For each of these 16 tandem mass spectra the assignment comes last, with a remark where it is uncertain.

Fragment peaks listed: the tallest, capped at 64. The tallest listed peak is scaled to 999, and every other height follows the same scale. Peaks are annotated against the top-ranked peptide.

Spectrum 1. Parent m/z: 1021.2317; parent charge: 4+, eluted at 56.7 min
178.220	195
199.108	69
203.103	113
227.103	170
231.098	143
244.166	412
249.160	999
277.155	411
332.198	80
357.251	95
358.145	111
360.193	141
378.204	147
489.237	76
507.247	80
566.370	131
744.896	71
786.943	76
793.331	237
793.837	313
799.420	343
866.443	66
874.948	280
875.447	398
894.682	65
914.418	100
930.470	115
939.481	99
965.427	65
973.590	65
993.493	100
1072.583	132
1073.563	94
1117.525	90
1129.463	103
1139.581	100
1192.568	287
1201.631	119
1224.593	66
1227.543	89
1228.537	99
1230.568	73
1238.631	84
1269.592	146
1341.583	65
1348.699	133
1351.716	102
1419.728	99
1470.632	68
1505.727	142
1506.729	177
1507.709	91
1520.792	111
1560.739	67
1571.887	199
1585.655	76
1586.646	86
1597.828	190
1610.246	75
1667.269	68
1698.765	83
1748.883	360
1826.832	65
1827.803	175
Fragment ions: 244.166 = y2 | 357.251 = y3 | 1072.583 = y9 | 1201.631 = y10 | 1348.699 = y11 | 1419.728 = y12 | 1520.792 = y13 | 1748.883 = y15 | 874.948 = y15^2 | 277.155 = b2 | 378.204 = b3 | 507.247 = b4 | 930.470 = y16-NH3^2 | 360.193 = b3-H2O | 489.237 = b4-H2O | 249.160 = a2 | 358.145 = int. PEM | 875.447 = y15^2 isotope
Sequence: YITEPEMVFEEHEVNEDIQPMTAFESEKEIELPK via the M+1 peak
Match confidence: likely, 70%
Close rivals: YITEPEMVFEEHEVN[+0.9840]EDIQPMTAFESEKEIELPK (unlikely, 15%); YITEPEMVFEEHEVNEDIQ[+0.9840]PMTAFESEKEIELPK (unlikely, 5%)
Observed mass: 4080.898 Da (M+1 peak)

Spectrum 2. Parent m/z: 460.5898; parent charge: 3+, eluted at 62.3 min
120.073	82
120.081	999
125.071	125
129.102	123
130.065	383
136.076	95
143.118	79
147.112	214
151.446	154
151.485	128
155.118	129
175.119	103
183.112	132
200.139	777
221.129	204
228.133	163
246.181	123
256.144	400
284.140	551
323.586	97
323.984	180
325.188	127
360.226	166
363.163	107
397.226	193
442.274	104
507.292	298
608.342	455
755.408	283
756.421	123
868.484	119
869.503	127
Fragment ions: 147.112 = y1 | 246.181 = y2 | 360.226 = y3 | 507.292 = y4 | 608.342 = y5 | 755.408 = y6 | 868.484 = y7 | 228.133 = b2 | 325.188 = b3 | 129.102 = y1-H2O | 200.139 = a2 | 256.144 = int. PW-CO | 284.140 = int. PW | 363.163 = int. TFN | 397.226 = int. LPW | 120.081 = imm. F
Sequence: NLPWLFTFNVK via the M+1 peak
Match confidence: confident, 99%
Close rivals: none in contention
PTMs: none; Elemental formula: C69H99N15O15; Observed mass: 1378.748 Da (M+1 peak); Order taken from the database: N1-L2

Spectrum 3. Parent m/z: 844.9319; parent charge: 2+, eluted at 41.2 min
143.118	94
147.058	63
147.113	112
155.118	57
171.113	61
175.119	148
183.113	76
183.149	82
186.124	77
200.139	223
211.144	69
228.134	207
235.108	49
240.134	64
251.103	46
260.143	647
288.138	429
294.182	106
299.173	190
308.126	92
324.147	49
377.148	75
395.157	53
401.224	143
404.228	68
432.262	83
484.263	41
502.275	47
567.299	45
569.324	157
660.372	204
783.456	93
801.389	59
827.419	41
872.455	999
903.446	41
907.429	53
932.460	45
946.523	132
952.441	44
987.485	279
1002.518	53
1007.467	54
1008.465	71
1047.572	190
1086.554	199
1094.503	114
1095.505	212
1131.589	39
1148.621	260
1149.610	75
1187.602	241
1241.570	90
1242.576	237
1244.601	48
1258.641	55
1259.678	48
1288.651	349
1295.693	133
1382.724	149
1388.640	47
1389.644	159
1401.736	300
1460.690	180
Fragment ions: 175.119 = y1 | 660.372 = y6 | 872.455 = y8 | 987.485 = y9 | 1086.554 = y10 | 1187.602 = y11 | 1288.651 = y12 | 1401.736 = y13 | 288.138 = b2 | 401.224 = b3 | 502.275 = b4 | 484.263 = b4-H2O | 147.058 = a1 | 260.143 = a2
Sequence: C[+71.0371]ILTTVDPDTGVIDR
Match confidence: likely, 70%
Close rivals: none in contention
Observed mass: 1687.849 Da

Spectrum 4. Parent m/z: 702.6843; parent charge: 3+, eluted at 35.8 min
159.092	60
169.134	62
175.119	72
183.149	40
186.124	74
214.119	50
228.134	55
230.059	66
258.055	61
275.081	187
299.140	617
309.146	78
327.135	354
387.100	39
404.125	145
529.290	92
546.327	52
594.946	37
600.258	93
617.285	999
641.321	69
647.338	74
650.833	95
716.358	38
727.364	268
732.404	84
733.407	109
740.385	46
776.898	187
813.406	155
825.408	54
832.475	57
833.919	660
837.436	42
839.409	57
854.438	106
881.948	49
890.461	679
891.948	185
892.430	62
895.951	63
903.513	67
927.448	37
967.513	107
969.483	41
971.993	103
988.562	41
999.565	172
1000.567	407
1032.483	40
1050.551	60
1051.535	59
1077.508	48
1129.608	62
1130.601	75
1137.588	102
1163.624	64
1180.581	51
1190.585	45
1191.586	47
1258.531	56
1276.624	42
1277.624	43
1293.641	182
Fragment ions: 175.119 = y1 | 617.285 = y5 | 309.146 = y5^2 | 716.358 = y6 | 813.406 = y7 | 927.448 = y8 | 1137.588 = y10 | 727.364 = y12^2 | 776.898 = y13^2 | 833.919 = y14^2 | 890.461 = y15^2 | 971.993 = y16^2 | 327.135 = b2 | 1293.641 = b10 | 600.258 = y5-NH3 | 825.408 = y14-NH3^2 | 881.948 = y15-NH3^2 | 1276.624 = b10-NH3 | 299.140 = a2 | 186.124 = int. NV-CO | 214.119 = int. NV | 228.134 = int. IN | 1277.624 = b10-NH3 isotope
Sequence: YYINVC[+57.0215]RPLNPVPGC[+71.0371]NR
Match confidence: likely, 70%
Close rivals: none in contention
Observed mass: 2105.031 Da

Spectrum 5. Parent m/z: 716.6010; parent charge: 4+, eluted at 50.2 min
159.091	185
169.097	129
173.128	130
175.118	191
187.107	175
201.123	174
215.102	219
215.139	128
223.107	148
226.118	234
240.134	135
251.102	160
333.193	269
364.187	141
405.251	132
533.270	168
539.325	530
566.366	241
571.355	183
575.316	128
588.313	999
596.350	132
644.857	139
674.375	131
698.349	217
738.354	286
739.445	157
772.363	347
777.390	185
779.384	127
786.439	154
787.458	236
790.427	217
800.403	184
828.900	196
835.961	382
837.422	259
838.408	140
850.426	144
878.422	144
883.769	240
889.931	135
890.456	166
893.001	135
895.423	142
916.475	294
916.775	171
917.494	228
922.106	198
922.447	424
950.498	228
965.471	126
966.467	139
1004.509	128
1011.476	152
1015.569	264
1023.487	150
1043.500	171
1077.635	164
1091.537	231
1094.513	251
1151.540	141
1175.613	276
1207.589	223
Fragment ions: 333.193 = y2 | 533.270 = y4 | 1004.509 = y9 | 1091.537 = y10 | 772.363 = y14^2 | 828.900 = y15^2 | 883.769 = y24^3 | 922.106 = y25^3 | 215.102 = b2 | 850.426 = b8 | 965.471 = b9 | 1094.513 = b10 | 1207.589 = b11 | 1023.487 = b19^2 | 223.107 = y3-NH3^2 | 878.422 = b16-NH3^2 | 187.107 = a2 | 159.091 = imm. W | 922.447 = y25^3 isotope | 966.467 = b9 isotope
Sequence: VDTVNHLADELINSGH[+57.0215]SDAATIAEWK
Match confidence: unlikely, 35%
Close rivals: none in contention
Observed mass: 2862.375 Da

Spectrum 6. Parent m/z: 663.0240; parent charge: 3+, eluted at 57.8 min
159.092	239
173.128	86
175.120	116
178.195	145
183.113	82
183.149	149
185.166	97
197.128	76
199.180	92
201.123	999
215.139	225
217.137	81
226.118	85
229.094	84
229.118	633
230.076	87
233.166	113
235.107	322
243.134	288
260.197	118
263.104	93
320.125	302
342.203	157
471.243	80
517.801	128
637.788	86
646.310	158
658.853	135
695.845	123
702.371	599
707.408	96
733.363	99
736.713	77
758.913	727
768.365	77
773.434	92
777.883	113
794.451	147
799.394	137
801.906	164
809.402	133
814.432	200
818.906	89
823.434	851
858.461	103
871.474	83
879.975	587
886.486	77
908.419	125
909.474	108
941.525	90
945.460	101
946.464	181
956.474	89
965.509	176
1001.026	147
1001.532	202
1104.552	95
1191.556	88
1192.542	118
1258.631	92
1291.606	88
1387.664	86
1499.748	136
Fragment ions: 260.197 = y2 | 658.853 = y10^2 | 702.371 = y11^2 | 758.913 = y12^2 | 823.434 = y13^2 | 879.975 = y14^2 | 229.118 = b2 | 342.203 = b3 | 471.243 = b4 | 814.432 = y13-H2O^2 | 201.123 = a2 | 215.139 = int. LE-CO | 243.134 = int. LE
Sequence: DLLELSC[+71.0371]NELRQELLK
Match confidence: unlikely, 35%
Close rivals: none in contention
Observed mass: 1986.050 Da

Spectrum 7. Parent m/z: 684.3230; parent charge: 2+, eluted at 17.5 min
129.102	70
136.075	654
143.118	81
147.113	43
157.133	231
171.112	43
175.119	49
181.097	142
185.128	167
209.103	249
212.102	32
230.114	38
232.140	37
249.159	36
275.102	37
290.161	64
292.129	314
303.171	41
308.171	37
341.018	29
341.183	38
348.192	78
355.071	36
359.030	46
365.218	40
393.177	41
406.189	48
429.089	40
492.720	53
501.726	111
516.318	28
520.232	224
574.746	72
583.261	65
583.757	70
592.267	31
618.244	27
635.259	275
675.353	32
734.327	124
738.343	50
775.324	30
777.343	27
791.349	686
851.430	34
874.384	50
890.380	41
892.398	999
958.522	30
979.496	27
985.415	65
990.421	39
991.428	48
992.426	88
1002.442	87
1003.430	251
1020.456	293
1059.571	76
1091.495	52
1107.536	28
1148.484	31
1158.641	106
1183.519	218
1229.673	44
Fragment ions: 175.119 = y1 | 232.140 = y2 | 406.189 = y3 | 520.232 = y4 | 635.259 = y5 | 734.327 = y6 | 791.349 = y7 | 892.398 = y8 | 1020.456 = y9 | 1183.519 = y10 | 592.267 = y10^2 | 185.128 = b2 | 348.192 = b3 | 874.384 = y8-H2O | 1002.442 = y9-H2O | 1003.430 = y9-NH3 | 501.726 = y9-H2O^2 | 583.261 = y10-H2O^2 | 157.133 = a2 | 212.102 = int. QT-H2O | 230.114 = int. QT | 292.129 = int. YQ | 393.177 = int. YQT | 136.075 = imm. Y
Sequence: ALYQTGVDNC[+71.0371]GR
Match confidence: probable, 90%
Close rivals: none in contention
PTMs: propionamide on C10; Elemental formula: C56H90N18O20S; Observed mass: 1366.631 Da; Order taken from the database: A1-L2

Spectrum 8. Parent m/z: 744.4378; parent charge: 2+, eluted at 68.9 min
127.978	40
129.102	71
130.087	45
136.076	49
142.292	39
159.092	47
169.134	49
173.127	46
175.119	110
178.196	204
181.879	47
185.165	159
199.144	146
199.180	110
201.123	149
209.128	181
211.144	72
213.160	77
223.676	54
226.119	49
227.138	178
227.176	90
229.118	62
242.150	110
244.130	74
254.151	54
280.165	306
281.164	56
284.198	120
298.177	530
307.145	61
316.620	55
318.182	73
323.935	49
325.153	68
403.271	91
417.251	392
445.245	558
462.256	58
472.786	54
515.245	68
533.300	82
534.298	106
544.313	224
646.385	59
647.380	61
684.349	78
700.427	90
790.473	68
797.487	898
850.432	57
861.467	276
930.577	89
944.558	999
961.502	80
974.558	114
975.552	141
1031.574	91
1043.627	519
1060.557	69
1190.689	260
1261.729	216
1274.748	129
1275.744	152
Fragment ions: 175.119 = y1 | 700.427 = y6 | 797.487 = y7 | 944.558 = y8 | 472.786 = y8^2 | 1043.627 = y9 | 1190.689 = y10 | 1261.729 = y11 | 227.138 = b2 | 298.177 = b3 | 445.245 = b4 | 544.313 = b5 | 209.128 = b2-H2O | 280.165 = b3-H2O | 199.144 = a2 | 417.251 = a4 | 199.180 = int. LL-CO | 227.176 = int. LL | 318.182 = int. AFV
Sequence: [+26.0157]-LSAFVFPGELLLR
Match confidence: probable, 85%
Close rivals: none in contention
PTMs: an acetaldehyde adduct on the N-terminus; Observed mass: 1486.861 Da; Order taken from the database: L1-S2, G8-L12

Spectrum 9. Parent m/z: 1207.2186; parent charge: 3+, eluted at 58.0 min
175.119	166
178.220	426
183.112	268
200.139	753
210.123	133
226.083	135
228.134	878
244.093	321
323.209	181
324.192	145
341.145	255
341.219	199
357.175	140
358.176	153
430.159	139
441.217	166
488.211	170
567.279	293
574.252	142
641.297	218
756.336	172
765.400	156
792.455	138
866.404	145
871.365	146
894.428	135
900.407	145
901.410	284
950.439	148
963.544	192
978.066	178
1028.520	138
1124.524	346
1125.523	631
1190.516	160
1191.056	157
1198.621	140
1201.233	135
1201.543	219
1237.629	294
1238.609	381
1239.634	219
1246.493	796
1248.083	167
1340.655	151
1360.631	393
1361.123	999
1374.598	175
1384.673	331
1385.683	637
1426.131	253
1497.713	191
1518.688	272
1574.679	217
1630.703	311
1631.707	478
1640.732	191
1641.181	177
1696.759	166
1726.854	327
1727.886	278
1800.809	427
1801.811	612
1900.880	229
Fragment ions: 441.217 = y3 | 641.297 = y5 | 756.336 = y6 | 871.365 = y7 | 1246.493 = y10 | 1374.598 = y11 | 1574.679 = y13 | 1631.707 = y14 | 1801.811 = y16 | 901.410 = y16^2 | 1900.880 = y17 | 1191.056 = y20^2 | 1248.083 = y21^2 | 1361.123 = y23^2 | 1518.688 = y26^2 | 1696.759 = y29^2 | 228.134 = b2 | 341.219 = b3 | 1125.523 = b10 | 210.123 = b2-H2O | 323.209 = b3-H2O | 324.192 = b3-NH3 | 567.279 = b5-NH3 | 1800.809 = b15-H2O | 200.139 = a2 | 1201.233 = precursor-H2O^3 | 1201.543 = precursor-NH3^3 | 226.083 = int. NE-H2O | 244.093 = int. NE | 430.159 = int. NEGE
Sequence: QVINEGEEPENFFWVGIGAQ[+0.9840]KPYDDDAEYMK
Match confidence: probable, 95%
Close rivals: none in contention
PTMs: deamidation on Q20; Elemental formula: C163H231N37O55S; Observed mass: 3618.634 Da; Order taken from the database: Q1-V2, N4-E5, G6-E8, P9-E10, F12-W14, G16-I17, A19-Q20, P22-D24, A27-E28, Y29-K31

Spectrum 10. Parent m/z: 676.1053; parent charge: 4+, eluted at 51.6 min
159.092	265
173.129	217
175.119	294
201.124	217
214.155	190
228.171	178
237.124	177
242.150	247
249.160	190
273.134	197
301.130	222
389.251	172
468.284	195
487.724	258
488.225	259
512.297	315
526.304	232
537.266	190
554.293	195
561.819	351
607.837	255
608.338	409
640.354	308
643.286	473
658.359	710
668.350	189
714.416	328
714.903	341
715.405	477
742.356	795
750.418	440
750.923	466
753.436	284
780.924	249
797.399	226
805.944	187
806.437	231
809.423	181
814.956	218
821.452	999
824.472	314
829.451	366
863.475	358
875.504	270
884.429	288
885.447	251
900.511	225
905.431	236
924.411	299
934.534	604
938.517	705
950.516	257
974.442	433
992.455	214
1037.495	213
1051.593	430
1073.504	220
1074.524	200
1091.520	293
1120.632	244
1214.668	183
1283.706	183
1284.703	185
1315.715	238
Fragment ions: 175.119 = y1 | 512.297 = y4 | 640.354 = y5 | 753.436 = y6 | 824.472 = y7 | 938.517 = y8 | 1051.593 = y9 | 526.304 = y9^2 | 1214.668 = y10 | 607.837 = y10^2 | 1315.715 = y11 | 658.359 = y11^2 | 714.903 = y12^2 | 750.418 = y13^2 | 554.293 = b5 | 797.399 = b7 | 884.429 = b8 | 805.944 = y14-NH3^2 | 537.266 = b5-NH3 | 159.092 = imm. W | 608.338 = y10^2 isotope | 715.405 = y12^2 isotope | 750.923 = y13^2 isotope
Sequence: KPDVNWGSSTQALTYLNALQHSIR via the M+2 peak
Match confidence: confident, 98%
Close rivals: none in contention
PTMs: none; Elemental formula: C119H187N35O37; Observed mass: 2700.392 Da (M+2 peak); Order taken from the database: K1-N5, W6-G7, S9-Q11, H21-I23

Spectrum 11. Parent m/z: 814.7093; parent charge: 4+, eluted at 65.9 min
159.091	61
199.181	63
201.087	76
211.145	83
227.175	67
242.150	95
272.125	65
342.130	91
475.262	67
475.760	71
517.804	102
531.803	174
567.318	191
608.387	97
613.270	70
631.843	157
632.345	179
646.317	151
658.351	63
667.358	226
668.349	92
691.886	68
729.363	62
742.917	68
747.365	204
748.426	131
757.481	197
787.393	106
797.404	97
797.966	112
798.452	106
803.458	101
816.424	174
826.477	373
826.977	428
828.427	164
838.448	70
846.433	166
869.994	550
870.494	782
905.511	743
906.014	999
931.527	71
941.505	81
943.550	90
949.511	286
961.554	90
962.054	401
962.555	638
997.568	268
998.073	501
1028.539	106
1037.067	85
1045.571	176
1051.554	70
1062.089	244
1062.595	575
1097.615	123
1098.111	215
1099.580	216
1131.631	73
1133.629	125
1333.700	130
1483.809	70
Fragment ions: 691.886 = y11^2 | 748.426 = y12^2 | 797.966 = y13^2 | 826.477 = y14^2 | 869.994 = y15^2 | 905.511 = y16^2 | 962.054 = y17^2 | 997.568 = y18^2 | 1062.089 = y19^2 | 1097.615 = y20^2 | 242.150 = b2 | 608.387 = b5 | 949.511 = b8 | 475.262 = b8^2 | 1062.595 = b9 | 531.803 = b9^2 | 1133.629 = b10 | 567.318 = b10^2 | 631.843 = b11^2 | 1333.700 = b12 | 667.358 = b12^2 | 1045.571 = b9-NH3 | 658.351 = b12-H2O^2 | 1483.809 = b27-H2O^2 | 199.181 = int. IL-CO | 201.087 = int. AE | 211.145 = int. PL | 227.175 = int. IL | 272.125 = int. AEA | 342.130 = int. PED | 475.760 = b8^2 isotope | 632.345 = b11^2 isotope | 826.977 = y14^2 isotope | 870.494 = y15^2 isotope | 906.014 = y16^2 isotope | 962.555 = y17^2 isotope | 998.073 = y18^2 isotope | 1098.111 = y20^2 isotope
Sequence: LQRPLPEDLAEALASGVILC[+57.0215]QLANQLR[+14.0157]PR
Match confidence: unlikely, 30%
Close rivals: none in contention
Observed mass: 3254.808 Da

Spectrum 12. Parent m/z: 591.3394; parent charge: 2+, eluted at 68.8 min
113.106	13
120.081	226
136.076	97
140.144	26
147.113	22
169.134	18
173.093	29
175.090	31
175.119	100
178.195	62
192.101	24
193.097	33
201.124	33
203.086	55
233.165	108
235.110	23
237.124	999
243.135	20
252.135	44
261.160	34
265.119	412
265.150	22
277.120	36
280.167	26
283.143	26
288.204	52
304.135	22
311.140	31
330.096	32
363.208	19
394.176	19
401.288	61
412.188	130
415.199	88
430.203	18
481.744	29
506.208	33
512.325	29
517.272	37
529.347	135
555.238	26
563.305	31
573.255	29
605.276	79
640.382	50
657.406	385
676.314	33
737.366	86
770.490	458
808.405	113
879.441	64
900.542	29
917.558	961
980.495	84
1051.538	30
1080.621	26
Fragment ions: 175.119 = y1 | 288.204 = y2 | 401.288 = y3 | 529.347 = y4 | 657.406 = y5 | 770.490 = y6 | 917.558 = y7 | 1080.621 = y8 | 265.119 = b2 | 412.188 = b3 | 512.325 = y4-NH3 | 640.382 = y5-NH3 | 394.176 = b3-H2O | 237.124 = a2 | 233.165 = int. FI-CO | 261.160 = int. FI | 283.143 = int. YF-CO | 311.140 = int. YF | 120.081 = imm. F | 136.076 = imm. Y
Sequence: TYFIQQLLR
Match confidence: confident, 99%
Close rivals: none in contention
PTMs: none; Elemental formula: C56H88N14O14; Observed mass: 1180.664 Da; Peptide ends: one end was not made by the enzyme; Order taken from the database: none

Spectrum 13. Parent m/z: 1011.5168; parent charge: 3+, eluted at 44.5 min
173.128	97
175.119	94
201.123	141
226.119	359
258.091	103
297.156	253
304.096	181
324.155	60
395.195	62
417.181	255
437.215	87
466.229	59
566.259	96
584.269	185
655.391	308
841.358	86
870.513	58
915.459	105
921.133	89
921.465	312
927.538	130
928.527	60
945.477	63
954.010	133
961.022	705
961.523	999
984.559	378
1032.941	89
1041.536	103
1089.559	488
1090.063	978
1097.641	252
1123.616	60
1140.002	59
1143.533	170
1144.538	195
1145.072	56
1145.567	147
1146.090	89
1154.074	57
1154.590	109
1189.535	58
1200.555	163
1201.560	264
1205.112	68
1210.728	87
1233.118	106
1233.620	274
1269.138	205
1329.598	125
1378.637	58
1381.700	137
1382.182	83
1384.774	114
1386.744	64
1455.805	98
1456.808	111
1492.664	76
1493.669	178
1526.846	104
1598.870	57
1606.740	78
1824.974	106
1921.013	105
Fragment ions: 175.119 = y1 | 655.391 = y6 | 870.513 = y8 | 927.538 = y9 | 984.559 = y10 | 1097.641 = y11 | 1210.728 = y12 | 1384.774 = y13 | 1455.805 = y14 | 1526.846 = y15 | 1921.013 = y19 | 961.022 = y19^2 | 1089.559 = y21^2 | 1154.074 = y22^2 | 1233.118 = y24^2 | 921.133 = y27^3 | 201.123 = b2 | 1145.072 = y22-H2O^2 | 1145.567 = y22-NH3^2 | 173.128 = a2 | 297.156 = int. APQ | 324.155 = int. PPE | 395.195 = int. PPEA | 466.229 = int. PPEAA | 584.269 = int. PQAGTE | 961.523 = y19^2 isotope | 1090.063 = y21^2 isotope | 1233.620 = y24^2 isotope | 1456.808 = y14 isotope
Sequence: SLAPQAGTEPC[+57.0215]PPEAAAC[+71.0371]LLGGSKPVNLGR
Match confidence: likely, 70%
Close rivals: none in contention
Observed mass: 3031.529 Da

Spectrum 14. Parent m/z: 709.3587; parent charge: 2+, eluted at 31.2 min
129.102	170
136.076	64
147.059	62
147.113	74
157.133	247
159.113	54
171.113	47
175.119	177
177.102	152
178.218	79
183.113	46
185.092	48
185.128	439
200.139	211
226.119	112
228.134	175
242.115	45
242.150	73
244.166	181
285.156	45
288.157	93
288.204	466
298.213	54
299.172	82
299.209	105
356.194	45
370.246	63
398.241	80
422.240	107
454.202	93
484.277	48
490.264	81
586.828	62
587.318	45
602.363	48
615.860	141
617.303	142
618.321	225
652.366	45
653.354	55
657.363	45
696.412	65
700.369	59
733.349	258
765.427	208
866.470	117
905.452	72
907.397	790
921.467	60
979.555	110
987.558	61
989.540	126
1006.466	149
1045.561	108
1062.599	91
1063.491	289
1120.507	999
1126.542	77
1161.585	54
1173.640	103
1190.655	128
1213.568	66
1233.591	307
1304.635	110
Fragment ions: 175.119 = y1 | 288.204 = y2 | 490.264 = y4 | 618.321 = y5 | 733.349 = y6 | 907.397 = y7 | 454.202 = y7^2 | 1006.466 = y8 | 1063.491 = y9 | 1120.507 = y10 | 1233.591 = y11 | 617.303 = y11^2 | 1304.635 = y12 | 185.128 = b2 | 298.213 = b3 | 157.133 = a2 | 171.113 = int. LG | 228.134 = int. LGG | 242.150 = int. ALG | 299.172 = int. ALGG
Sequence: IALGGVC[+71.0371]DQSDIR
Match confidence: probable, 90%
Close rivals: none in contention
PTMs: propionamide on C7; Elemental formula: C58H100N18O21S; Observed mass: 1416.703 Da; Order taken from the database: S10-D11

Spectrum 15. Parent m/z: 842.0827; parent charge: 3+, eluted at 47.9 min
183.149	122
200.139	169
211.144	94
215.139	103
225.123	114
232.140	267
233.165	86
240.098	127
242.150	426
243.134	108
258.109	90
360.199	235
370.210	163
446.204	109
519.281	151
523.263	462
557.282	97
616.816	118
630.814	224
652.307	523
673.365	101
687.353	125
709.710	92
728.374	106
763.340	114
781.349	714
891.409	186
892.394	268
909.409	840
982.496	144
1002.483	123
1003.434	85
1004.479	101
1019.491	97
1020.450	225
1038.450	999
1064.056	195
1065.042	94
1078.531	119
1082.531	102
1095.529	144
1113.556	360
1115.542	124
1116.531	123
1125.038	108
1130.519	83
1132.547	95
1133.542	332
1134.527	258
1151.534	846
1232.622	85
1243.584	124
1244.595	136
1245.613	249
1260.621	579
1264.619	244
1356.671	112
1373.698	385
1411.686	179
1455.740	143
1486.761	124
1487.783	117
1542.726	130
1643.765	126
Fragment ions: no ion series assigned
Sequence: unknown
Observed mass: 2523.226 Da

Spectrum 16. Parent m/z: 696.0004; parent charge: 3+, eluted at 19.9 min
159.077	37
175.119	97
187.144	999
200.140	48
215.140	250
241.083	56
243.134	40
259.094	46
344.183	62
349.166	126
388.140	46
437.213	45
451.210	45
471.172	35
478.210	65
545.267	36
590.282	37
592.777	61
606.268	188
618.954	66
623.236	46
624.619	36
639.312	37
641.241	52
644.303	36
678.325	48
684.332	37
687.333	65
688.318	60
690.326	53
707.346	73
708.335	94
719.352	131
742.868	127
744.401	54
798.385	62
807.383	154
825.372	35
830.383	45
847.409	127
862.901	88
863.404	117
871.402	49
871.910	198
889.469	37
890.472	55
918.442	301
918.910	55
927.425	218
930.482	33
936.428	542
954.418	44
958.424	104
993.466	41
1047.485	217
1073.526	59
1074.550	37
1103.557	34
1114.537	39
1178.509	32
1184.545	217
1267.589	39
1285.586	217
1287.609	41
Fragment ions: no ion series assigned
Sequence: no confident match
Observed mass: 2084.979 Da

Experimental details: Species sampled: Homo sapiens. Experimental condition: strain: HEK-293T; material: cells; genotype: Flag empty vector; treatment: anti-Flag immunoprecipitation; time: 48 h after transfection; extract: Flag M2-agarose pull-down, SDS-PAGE. Peptides were generated by digestion with trypsin. Peptides were fragmented with HCD and the spectra were recorded on Orbitrap Fusion Lumos.